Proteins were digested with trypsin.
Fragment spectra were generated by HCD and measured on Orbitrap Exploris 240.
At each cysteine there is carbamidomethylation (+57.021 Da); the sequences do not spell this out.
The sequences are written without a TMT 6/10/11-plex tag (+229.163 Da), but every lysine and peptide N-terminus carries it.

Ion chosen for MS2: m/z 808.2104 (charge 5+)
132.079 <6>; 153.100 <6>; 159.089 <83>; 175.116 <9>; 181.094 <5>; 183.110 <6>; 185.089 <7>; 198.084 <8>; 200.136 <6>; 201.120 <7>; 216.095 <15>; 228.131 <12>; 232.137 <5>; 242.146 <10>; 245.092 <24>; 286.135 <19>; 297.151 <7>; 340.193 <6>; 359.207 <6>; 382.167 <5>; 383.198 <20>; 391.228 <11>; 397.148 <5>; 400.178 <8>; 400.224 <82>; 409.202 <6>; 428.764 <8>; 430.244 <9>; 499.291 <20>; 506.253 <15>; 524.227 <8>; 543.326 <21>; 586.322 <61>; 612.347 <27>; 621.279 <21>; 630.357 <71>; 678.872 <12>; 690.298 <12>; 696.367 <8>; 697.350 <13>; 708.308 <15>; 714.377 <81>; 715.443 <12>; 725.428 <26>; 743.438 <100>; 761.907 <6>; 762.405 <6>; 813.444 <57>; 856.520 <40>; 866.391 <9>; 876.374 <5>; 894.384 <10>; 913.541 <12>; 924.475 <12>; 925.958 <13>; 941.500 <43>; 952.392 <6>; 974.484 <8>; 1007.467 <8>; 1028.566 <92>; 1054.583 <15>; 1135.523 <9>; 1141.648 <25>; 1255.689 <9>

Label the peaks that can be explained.
743.438 (b5), 1028.566 (b8), 159.089 (imm(W)), 400.224 (y4), 714.377 (y7), 630.357 (b4), 586.322 (y6), 813.444 (y8), 941.500 (y9), 856.520 (b6), 612.347 (b4-H2O), 725.428 (b5-H2O), 1141.648 (b9), 245.092 (internal PM[+15.9949]), 543.326 (b3), 621.279 (internal PPPVDD), 383.198 (y4-NH3), 499.291 (y5), 286.135 (internal IGD), 506.253 (internal PPPVD), 1054.583 (y10), 216.095 (internal NT), 697.350 (y7-NH3), 925.958 (y17++), 924.475 (y9-NH3), 913.541 (b7), 715.443 (a5), 228.131 (internal IN), 391.228 (internal PPPV), 242.146 (internal LQ), 1255.689 (b10), 430.244 (b2), 175.116 (y1), 696.367 (y7-H2O), 524.227 (internal PPVDD), 198.084 (internal NT-H2O), 974.484 (y18++), 400.178 (internal GDIN), 201.120 (internal LS), 183.110 (internal LS-H2O), 200.136 (internal IN-CO), 359.207 (b1), 409.202 (internal PPVD), 232.137 (y2)

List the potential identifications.
EALSIIGDINTTTVSTPM[+15.9949]PPPVDDSWLQVQSVPAGR [confident]